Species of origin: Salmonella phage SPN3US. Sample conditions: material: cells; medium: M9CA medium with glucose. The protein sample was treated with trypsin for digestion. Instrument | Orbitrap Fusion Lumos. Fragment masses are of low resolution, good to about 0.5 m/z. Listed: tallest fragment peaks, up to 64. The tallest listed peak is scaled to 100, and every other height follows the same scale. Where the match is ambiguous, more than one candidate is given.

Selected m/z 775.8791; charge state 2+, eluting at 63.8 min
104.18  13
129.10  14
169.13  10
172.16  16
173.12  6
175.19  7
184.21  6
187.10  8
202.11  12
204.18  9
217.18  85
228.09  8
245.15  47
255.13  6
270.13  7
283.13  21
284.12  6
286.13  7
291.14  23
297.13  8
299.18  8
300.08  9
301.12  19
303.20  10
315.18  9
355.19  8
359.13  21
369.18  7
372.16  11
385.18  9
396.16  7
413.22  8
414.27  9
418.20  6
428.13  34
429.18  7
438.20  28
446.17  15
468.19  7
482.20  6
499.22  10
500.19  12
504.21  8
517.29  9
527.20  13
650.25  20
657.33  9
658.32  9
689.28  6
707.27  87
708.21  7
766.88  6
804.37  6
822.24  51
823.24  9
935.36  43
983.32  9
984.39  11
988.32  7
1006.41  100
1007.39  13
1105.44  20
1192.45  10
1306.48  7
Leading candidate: MLNSVALDGPDFSGK - firm
Error: -0.6 ppm | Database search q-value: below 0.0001 | Protein: Putative thymidylate kinase (SPN3US_0100, G5DEJ3) | Neutral mass: 1549.744 Da | Residues whose order the peaks leave open: M1-L2, P10-D11, G14-K15
Fragment annotation: 204.18 [y2]; 291.14 [y3]; 438.20 [y4]; 650.25 [y6]; 707.27 [y7]; 822.24 [y8]; 935.36 [y9]; 468.19 [y9^2]; 1006.41 [y10]; 504.21 [y10^2]; 1105.44 [y11]; 1192.45 [y12]; 1306.48 [y13]; 245.15 [b2]; 359.13 [b3]; 446.17 [b4]; 129.10 [y1-H2O]; 187.10 [y2-NH3]; 689.28 [y7-H2O]; 804.37 [y8-H2O]; 988.32 [y10-H2O]; 228.09 [b2-NH3]; 428.13 [b4-H2O]; 527.20 [b5-H2O]; 217.18 [a2]; 418.20 [a4]; 517.29 [a5]; 766.88 [p-H2O^2]; 708.21 [y7 iso1]; 823.24 [y8 iso1]; 1007.39 [y10 iso1]